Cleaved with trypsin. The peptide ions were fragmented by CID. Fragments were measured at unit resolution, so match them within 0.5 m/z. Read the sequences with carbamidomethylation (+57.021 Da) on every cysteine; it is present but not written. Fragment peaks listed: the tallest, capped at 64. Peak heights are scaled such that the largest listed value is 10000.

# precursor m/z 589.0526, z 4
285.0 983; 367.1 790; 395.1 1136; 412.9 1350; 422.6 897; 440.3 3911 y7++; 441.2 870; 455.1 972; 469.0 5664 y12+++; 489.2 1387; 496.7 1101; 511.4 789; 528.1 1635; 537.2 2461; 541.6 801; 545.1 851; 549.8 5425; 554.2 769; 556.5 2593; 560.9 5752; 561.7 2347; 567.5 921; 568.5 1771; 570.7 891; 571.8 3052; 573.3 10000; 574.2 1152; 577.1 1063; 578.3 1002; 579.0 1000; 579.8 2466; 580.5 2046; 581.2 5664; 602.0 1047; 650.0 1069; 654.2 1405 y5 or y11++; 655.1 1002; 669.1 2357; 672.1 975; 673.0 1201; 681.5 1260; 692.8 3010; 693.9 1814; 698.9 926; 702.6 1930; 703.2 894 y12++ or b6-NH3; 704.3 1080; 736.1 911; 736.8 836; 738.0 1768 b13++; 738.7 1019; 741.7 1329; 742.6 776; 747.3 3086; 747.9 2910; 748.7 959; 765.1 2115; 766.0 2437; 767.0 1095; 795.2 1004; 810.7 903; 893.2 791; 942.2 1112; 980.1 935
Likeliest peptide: [+42.0106]-AYAM[+15.9949]KPTKPGLEEPQEQIHK
Probability correct: 0.95
Mods: acetylation on the N-terminus and oxidation on M4; Calculated mass: 2352.1784 Da; Explained intensity: 12%; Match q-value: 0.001; Order not fixed by the main ion series: A1-K8, P9-E13, P14-K20